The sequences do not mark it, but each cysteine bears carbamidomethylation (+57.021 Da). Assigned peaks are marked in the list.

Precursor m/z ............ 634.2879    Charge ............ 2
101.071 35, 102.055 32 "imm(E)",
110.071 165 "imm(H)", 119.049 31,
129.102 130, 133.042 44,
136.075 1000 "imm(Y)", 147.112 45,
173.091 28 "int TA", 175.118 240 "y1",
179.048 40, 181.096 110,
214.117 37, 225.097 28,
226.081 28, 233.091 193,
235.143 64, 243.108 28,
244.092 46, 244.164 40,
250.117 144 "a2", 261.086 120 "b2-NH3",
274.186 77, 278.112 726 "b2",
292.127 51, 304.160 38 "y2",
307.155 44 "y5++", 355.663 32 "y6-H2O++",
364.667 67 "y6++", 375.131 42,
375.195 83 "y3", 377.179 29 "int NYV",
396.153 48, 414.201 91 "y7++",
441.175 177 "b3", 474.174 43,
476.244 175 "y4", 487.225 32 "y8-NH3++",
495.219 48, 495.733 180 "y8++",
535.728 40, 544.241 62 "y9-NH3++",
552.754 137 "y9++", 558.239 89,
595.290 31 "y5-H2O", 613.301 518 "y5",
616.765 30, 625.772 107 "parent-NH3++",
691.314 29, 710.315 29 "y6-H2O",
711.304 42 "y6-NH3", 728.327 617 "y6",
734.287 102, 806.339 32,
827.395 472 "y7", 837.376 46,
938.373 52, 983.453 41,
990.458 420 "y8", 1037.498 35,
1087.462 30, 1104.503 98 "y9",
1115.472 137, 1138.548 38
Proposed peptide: YNYVDHTAER
Conf.: 0.99
Also possible: n/a
Mods: none; Formula: C55H78N16O19; Calculated monoisotopic mass: 1266.5629 Da; Explained intensity: 76%; Backbone bonds with an ion: 9 of 9; Order not fixed by the main ion series: none

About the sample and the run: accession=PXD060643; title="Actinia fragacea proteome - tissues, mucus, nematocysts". Source organism: Actinia fragacea. Recorded for this sample: extract: SDT buffer protein extract, trypsin digest. Enzyme: trypsin. Instrument of acquisition: Q Exactive HF.